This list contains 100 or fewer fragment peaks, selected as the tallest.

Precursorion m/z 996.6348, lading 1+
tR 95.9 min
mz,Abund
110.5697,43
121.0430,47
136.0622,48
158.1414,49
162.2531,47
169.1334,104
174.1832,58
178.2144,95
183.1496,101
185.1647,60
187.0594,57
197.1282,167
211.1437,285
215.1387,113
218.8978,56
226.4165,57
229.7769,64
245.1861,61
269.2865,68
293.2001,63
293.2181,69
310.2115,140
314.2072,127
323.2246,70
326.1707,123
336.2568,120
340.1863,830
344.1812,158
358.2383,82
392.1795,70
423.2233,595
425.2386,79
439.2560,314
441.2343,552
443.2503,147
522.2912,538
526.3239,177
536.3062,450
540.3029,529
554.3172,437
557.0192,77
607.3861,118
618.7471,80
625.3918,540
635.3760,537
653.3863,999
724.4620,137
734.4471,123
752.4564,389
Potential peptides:
1. VPLETIVII, very high, 99%
Modified residues: none; Calculated mass: 995.6267 Da; Error: +0.8 ppm; Intensity explained: 68%; Bond coverage: 6 of 8; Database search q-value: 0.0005; Protein match: RING finger protein 145 (RNF145, Q96MT1); Location: 163-171; Taxon: Homo sapiens; Observed mass: 995.628 Da; Order taken from the database: V1-P2
Marked peaks:
169.1334 → a2+
197.1282 → b2+
245.1861 → y2+
310.2115 → b3+
314.2072 → internal-TIV
326.1707 → internal-LET-H2O
340.1863 → internal-PLE
344.1812 → internal-LET
439.2560 → b4+
441.2343 → internal-PLET
443.2503 → internal-ETIV
522.2912 → b5-H2O+
540.3029 → b5+
554.3172 → internal-PLETI
625.3918 → a6+
635.3760 → b6-H2O+
653.3863 → b6+
724.4620 → a7+
734.4471 → b7-H2O+
752.4564 → b7+

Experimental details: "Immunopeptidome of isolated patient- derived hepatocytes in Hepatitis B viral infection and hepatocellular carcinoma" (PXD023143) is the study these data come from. The biological material was derived from Homo sapiens. Sample conditions: extract: HLA-I bound peptides (immunoprecipitation). The spectra come from peptides that were not subjected to protease digestion. Fragment spectra were generated by HCD and measured on Orbitrap Fusion Lumos.